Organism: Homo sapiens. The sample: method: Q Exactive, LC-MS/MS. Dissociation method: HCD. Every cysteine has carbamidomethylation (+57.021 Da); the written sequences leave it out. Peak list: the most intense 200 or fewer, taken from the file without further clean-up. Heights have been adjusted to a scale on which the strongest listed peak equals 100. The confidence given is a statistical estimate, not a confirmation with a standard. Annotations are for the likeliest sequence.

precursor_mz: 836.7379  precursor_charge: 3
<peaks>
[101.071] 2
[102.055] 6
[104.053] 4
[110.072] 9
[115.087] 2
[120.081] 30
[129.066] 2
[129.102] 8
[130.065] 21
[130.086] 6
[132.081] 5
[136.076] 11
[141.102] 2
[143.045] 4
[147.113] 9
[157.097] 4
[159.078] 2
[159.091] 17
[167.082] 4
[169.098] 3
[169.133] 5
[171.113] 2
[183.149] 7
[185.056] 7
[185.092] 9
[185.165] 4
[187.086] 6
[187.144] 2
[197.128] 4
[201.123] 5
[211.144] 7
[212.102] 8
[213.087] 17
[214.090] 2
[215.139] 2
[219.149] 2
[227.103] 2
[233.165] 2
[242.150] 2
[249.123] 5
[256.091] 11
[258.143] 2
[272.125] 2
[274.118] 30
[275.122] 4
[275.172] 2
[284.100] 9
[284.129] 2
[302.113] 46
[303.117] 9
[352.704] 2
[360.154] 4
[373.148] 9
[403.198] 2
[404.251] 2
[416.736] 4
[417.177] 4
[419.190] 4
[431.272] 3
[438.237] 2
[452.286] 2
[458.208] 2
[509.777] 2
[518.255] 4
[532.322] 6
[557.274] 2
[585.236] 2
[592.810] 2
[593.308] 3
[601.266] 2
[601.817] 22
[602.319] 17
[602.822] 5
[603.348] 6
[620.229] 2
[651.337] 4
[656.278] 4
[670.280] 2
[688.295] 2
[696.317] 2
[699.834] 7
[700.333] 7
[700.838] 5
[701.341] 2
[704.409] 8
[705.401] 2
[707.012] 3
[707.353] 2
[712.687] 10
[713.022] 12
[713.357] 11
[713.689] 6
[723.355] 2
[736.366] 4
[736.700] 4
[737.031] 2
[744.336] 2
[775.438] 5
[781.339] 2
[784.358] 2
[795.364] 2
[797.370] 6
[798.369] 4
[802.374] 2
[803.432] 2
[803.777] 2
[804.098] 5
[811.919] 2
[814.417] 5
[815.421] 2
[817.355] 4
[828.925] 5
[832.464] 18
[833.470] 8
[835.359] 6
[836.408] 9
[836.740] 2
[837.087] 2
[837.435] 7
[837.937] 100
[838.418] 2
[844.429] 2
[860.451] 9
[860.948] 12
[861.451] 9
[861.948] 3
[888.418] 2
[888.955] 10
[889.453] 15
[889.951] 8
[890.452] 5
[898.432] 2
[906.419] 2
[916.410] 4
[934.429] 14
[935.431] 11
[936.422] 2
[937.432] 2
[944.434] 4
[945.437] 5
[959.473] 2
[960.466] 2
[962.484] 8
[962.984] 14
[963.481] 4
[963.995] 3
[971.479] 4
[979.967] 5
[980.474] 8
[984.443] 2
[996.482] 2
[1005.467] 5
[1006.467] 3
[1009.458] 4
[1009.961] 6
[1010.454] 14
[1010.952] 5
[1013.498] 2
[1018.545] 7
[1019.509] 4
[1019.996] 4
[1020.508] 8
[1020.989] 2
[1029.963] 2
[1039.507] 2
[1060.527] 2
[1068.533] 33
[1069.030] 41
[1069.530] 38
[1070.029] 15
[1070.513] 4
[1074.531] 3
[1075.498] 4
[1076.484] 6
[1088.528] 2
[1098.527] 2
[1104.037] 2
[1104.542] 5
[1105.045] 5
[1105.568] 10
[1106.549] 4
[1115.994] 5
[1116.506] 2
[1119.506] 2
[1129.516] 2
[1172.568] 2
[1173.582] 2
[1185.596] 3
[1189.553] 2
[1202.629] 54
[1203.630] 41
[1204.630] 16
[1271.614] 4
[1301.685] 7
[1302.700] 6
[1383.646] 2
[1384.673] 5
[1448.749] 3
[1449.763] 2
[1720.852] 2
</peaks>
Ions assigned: y1 (147.11), y4 (431.27), y5 (532.32), y6 (603.35), y7 (704.41), y7 2+ (352.70), y8 (775.44), y9 (832.46), y9 2+ (416.74), y10 (1018.55), y10 2+ (509.78), y11 (1105.57), y12 (1202.63), y12 2+ (601.82), y13 (1301.69), y14 (1448.75), y16 2+ (811.92), y17 2+ (860.45), y18 2+ (888.96), y19 2+ (962.48), y20 2+ (1020.00), y21 2+ (1068.53), y21 3+ (712.69), y22 2+ (1104.04), y22 3+ (736.37), b2 (302.11), b3 (373.15), b5 (585.24), y1-H2O (129.10), y1-NH3 (130.09), y11-NH3 (1088.53), y12-NH3 (1185.60), y12-H2O 2+ (592.81), y12-NH3 2+ (593.31), b2-H2O (284.10), a2 (274.12), prec 3+ (836.74), int(GA-CO) (101.07), int(GA) (129.07), int(AP-CO) (141.10), int(PS-CO) (157.10), int(TG) (159.08), int(PS-H2O) (167.08), int(AP) (169.10), int(VP-CO) (169.13), int(PS) (185.09), int(VP) (197.13), int(PD) (213.09), int(PSS) (272.13), int(PDF) (360.15), int(PDFG) (417.18), int(PSSF) (419.19), int(PDFGPS) (601.27), Imm-F (120.08), Imm-W (159.09), int(PD) 13C (214.09), a2 13C (275.12), b2 13C (303.12), y12 2+ 13C (602.32), y12 2+ 13C2 (602.82), y21 3+ 13C (713.02), y21 3+ 13C2 (713.36), y21 3+ 13C3 (713.69), y22 3+ 13C (736.70), y22 3+ 13C2 (737.03), y9 13C (833.47), y17 2+ 13C (860.95), y17 2+ 13C2 (861.45), y17 2+ 13C3 (861.95), y18 2+ 13C (889.45), y18 2+ 13C2 (889.95), y18 2+ 13C3 (890.45), y19 2+ 13C (962.98), y19 2+ 13C2 (963.48), y21 2+ 13C (1069.03), y21 2+ 13C2 (1069.53), y21 2+ 13C3 (1070.03), y12 13C (1203.63), y12 13C2 (1204.63), y13 13C (1302.70), y14 13C (1449.76)
Potential peptides:
#1 DWAPDFGPSSFVPSWGATATGARK [99%]
Modified residues: none
Calculated monoisotopic mass: 2507.1870 Da
Precursor error: +2.0 ppm
Share of listed intensity explained: 59%
Backbone bonds with an ion: 19 of 23
Protein match: Formimidoyltransferase-cyclodeaminase (FTCD, O95954)
Residues: 157-180
Organism: Homo sapiens
Observed mass: 2507.192 Da
Order not fixed by the main ion series: D1-W2, G21-R23